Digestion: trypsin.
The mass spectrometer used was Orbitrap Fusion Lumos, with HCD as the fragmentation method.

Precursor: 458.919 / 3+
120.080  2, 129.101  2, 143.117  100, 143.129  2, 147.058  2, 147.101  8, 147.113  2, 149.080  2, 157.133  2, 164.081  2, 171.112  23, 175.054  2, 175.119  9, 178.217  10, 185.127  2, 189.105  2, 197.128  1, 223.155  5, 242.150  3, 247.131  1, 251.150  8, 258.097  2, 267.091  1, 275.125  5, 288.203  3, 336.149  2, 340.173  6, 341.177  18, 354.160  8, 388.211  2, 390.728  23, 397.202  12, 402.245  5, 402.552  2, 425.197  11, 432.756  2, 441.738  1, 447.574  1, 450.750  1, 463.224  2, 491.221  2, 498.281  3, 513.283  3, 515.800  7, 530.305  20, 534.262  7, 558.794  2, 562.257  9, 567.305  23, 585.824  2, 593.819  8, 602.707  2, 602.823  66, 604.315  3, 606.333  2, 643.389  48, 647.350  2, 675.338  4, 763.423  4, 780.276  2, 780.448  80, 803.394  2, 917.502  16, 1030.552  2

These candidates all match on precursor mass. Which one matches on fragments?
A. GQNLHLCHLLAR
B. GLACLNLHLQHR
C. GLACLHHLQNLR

The answer is C, GLACLHHLQNLR. Matched b and y ions by option: 1 for A, 7 for B and 13 for C.

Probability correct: 99%
Marked peaks: 143.117 [a2], 147.058 [int(AC-CO)], 157.133 [int(LA-CO)], 171.112 [b2], 175.054 [int(AC)], 175.119 [y1], 185.127 [int(LA)], 223.155 [int(LH-CO)], 242.150 [b3], 247.131 [int(HH-CO)], 251.150 [int(LH)], 275.125 [int(HH)], 288.203 [y2], 354.160 [int(CLH)], 388.211 [int(LHH)], 390.728 [y6++], 402.245 [y3], 425.197 [int(ACLH)], 491.221 [int(CLHH)], 513.283 [y4-NH3], 515.800 [y8++], 530.305 [y4], 558.794 [y9-NH3++], 567.305 [y9++], 602.823 [y10++], 643.389 [y5], 763.423 [y6-NH3], 780.448 [y6], 917.502 [y7]